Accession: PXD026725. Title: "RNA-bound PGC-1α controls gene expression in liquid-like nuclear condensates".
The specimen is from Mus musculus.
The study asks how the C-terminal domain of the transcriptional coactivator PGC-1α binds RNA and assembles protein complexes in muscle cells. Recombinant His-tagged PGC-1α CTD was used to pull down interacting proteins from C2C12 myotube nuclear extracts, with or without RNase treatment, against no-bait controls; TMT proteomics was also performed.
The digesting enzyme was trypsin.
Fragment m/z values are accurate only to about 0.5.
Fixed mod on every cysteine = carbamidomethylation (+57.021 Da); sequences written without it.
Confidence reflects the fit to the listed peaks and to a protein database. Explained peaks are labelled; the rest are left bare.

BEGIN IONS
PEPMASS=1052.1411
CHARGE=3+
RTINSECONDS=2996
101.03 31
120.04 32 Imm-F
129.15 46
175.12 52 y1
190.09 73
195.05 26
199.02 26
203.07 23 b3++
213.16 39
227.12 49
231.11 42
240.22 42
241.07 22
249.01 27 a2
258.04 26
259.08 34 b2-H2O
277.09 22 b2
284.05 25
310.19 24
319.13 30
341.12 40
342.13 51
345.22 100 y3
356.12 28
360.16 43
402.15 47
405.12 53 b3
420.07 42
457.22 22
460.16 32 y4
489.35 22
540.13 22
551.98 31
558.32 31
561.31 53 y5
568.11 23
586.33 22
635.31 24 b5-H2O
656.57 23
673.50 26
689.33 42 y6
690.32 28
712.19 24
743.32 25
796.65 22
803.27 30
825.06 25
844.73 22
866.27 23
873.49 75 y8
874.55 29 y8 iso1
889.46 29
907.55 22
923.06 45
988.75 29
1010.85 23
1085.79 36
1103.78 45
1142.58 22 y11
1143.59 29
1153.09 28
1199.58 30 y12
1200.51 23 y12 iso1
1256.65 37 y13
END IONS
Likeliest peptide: M(+15.99)EQFTAQNEEEKTGGMAGGGPDALQTDGLR
Conf.: firm, 99%
Modified residues: oxidation on M1; Calculated mass: 3153.3979 Da; Error: +1.1 ppm; From protein: Synaptopodin-2 (Synpo2, Q91YE8); Observed mass: 3153.401 Da; Residues whose order the peaks leave open: M1-E2, F4-A17, G20-D22, A23-L24, G28-L29